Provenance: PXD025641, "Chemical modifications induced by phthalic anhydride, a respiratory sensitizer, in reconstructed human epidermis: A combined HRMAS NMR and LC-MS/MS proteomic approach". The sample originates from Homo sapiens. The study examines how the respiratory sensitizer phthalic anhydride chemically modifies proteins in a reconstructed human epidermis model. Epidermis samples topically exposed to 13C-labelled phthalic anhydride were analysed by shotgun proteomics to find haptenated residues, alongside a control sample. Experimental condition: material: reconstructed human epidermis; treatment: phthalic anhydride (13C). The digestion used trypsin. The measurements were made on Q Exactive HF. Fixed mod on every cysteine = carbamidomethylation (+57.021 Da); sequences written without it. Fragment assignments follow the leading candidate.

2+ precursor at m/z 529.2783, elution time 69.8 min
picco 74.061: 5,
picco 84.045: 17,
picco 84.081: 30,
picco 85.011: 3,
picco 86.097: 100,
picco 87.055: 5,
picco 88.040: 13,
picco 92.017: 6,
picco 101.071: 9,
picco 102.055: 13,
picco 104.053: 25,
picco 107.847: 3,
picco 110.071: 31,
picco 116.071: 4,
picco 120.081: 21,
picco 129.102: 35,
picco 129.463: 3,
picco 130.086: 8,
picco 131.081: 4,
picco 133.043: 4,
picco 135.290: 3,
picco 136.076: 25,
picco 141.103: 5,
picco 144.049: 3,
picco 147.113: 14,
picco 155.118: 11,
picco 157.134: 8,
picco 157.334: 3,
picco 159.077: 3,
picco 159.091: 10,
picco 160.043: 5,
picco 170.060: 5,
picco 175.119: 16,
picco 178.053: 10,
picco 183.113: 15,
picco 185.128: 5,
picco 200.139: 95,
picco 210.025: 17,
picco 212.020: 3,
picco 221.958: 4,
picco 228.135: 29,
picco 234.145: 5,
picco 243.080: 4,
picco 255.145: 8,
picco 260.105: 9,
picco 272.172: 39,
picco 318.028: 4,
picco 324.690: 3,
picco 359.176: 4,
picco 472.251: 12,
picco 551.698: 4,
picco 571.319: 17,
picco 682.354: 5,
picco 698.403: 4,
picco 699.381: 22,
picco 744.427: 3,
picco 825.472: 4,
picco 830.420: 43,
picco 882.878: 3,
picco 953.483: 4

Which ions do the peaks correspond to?
- 175.119: y1+
- 272.172: y2+
- 472.251: y4+
- 571.319: y5+
- 699.381: y6+
- 830.420: y7+
- 228.135: b2+
- 359.176: b3+
- 255.145: y2-NH3+
- 682.354: y6-NH3+
- 87.055: a1+
- 200.139: a2+
- 260.105: internal MQ
- 84.045: immonium E-H2O
- 86.097: immonium L/I
- 101.071: immonium Q
- 102.055: immonium E
- 104.053: immonium M

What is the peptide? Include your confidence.
1) NIMQVAEPR [99%]

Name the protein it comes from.
Short-chain dehydrogenase/reductase family 9C member 7 (SDR9C7, Q8NEX9), residues 248 to 256.

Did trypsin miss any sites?
No missed sites.

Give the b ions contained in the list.
b2 and b3.

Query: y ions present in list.
y1, y2, y4, y5, y6 and y7.